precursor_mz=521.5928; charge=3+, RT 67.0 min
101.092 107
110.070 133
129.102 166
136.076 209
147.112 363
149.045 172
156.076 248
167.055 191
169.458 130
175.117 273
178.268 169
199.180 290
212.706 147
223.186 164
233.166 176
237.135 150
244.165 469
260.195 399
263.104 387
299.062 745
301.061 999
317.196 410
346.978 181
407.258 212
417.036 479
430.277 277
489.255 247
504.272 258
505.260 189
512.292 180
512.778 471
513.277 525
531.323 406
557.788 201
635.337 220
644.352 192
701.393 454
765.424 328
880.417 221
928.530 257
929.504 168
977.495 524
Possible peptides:
#1 M(ox)TTVHPDYATLAAR	confident, 99%
Modified residues: oxidation on M1; Chemical formula: C67H107N19O22S; Theoretical neutral mass: 1561.7559 Da; Error: +0.4 ppm; Share of listed intensity explained: 24%; Bond coverage: 7 of 13; Observed mass: 1561.757 Da; Termini: one end was not made by the enzyme; Order not shown by the fragments: M1-V4, P6-D7, Y8-A9
Annotation: 977.495 = y9 | 317.196 = y3 | 531.323 = y5 | 765.424 = y7 | 430.277 = y4 | 175.117 = y1 | 489.255 = y9²⁺ | 136.076 = Y immonium | 557.788 = y10²⁺ | 110.070 = H immonium

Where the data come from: Experimental condition: organism: Saccharomyces cerevisiae. Digestion protease: trypsin. Method used for fragmentation: HCD.